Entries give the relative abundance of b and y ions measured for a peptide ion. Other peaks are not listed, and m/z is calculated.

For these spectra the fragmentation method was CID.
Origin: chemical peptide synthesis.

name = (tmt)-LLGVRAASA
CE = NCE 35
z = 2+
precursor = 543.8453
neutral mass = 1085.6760
mass, intensity, annotation
177.087, 7, y2
248.124, 2, y3
316.180, 4, y7^2
343.254, 62, b1
384.768, 74, b5^2
420.287, 11, b6^2
455.805, 24, b7^2
456.338, 53, b2
475.262, 6, y5
499.321, 71, b8^2
513.360, 25, b3
574.331, 7, y6
612.428, 33, b4
631.352, 58, y7
744.436, 100, y8
768.529, 1, b5
839.566, 2, b6
910.604, 4, b7
//

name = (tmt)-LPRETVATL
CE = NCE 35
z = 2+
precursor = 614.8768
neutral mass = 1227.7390
mass, intensity, annotation
233.150, 11, y2
304.187, 1, y3
343.254, 43, b1
363.229, 15, b4^2
413.753, 17, b5^2
440.307, 4, b2
463.287, 15, b6^2
498.806, 40, b7^2
549.329, 100, b8^2
596.408, 8, b3
725.451, 3, b4
826.498, 3, b5
886.499, 87, y8
925.567, 11, b6
996.604, 24, b7
1097.652, 4, b8
//

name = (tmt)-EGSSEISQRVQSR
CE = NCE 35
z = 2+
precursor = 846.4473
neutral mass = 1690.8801
mass, intensity, annotation
359.213, 12, b1
390.210, 4, y3
416.234, 2, b2
487.281, 4, y8^2
489.278, 10, y4
503.266, 4, b3
590.298, 6, b4
602.312, 6, b9^2
638.834, 2, y11^2
651.846, 4, b10^2
667.345, 100, y12^2
715.875, 13, b11^2
719.341, 33, b5
759.391, 29, b12^2
773.438, 2, y6
832.425, 10, b6
860.470, 2, y7
919.457, 6, b7
973.554, 15, y8
1047.516, 6, b8
1189.628, 2, y10
1203.617, 6, b9
1302.685, 2, b10
1333.682, 6, y12
1430.744, 4, b11
1517.776, 8, b12
//

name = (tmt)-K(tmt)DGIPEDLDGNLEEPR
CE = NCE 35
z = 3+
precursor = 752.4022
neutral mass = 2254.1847
mass, intensity, annotation
272.172, 31, y2
294.218, 4, b1^2
351.731, 71, b2^2
380.242, 28, b3^2
401.214, 9, y3
436.784, 62, b4^2
485.310, 4, b5^2
530.257, 6, y4
549.832, 19, b6^2
587.428, 3, b1
607.345, 82, b7^2
643.341, 5, y5
663.887, 19, b8^2
692.323, 31, y12^2
702.455, 13, b2
721.401, 100, b9^2
757.384, 2, y6
759.477, 5, b3
806.933, 19, b11^2
814.405, 53, y7
863.475, 12, b12^2
872.561, 36, b4
927.996, 31, b13^2
929.432, 25, y8
992.517, 47, b14^2
1041.044, 5, b15^2
1042.516, 40, y9
1157.543, 9, y10
1213.683, 3, b7
1286.586, 3, y11
1383.639, 32, y12
1441.794, 1, b9
1553.744, 17, y14
//

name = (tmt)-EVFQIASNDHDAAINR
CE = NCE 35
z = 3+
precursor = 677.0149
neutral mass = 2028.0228
mass, intensity, annotation
272.664, 6, y5^2
289.162, 10, y2
359.213, 16, b1
398.707, 48, y7^2
402.246, 13, y3
456.220, 13, y8^2
458.281, 32, b2
473.283, 29, y4
513.242, 18, y9^2
544.320, 78, y5
556.758, 53, y10^2
592.276, 40, y11^2
605.350, 43, b3
648.818, 31, y12^2
659.347, 95, y6
685.849, 8, b10^2
712.847, 6, y13^2
733.408, 100, b4
743.362, 84, b11^2
778.881, 42, b12^2
786.382, 9, y14^2
796.406, 40, y7
814.399, 57, b13^2
835.916, 6, y15^2
846.492, 49, b5
870.941, 12, b14^2
911.433, 22, y8
917.529, 35, b6
927.963, 25, b15^2
1004.561, 9, b7
1025.476, 18, y9
1112.508, 35, y10
1118.604, 6, b8
1183.545, 14, y11
1233.631, 22, b9
1296.629, 4, y12
//

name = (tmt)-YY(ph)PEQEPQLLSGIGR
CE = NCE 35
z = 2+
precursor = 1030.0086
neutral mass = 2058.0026
mass, intensity, annotation
393.234, 8, b1
402.246, 2, y4
489.278, 7, y5
602.362, 5, y6
636.263, 17, b2
715.446, 5, y7
833.895, 2, y14^2
862.359, 8, b4
940.557, 51, y9
990.417, 100, b5
1069.600, 7, y10
1119.460, 36, b6
1197.659, 6, y11
1326.701, 1, y12
1344.571, 3, b8
1423.754, 29, y13
1457.655, 4, b9
1570.739, 8, b10
1666.784, 3, y14
1827.877, 2, b13
1884.898, 2, b14
//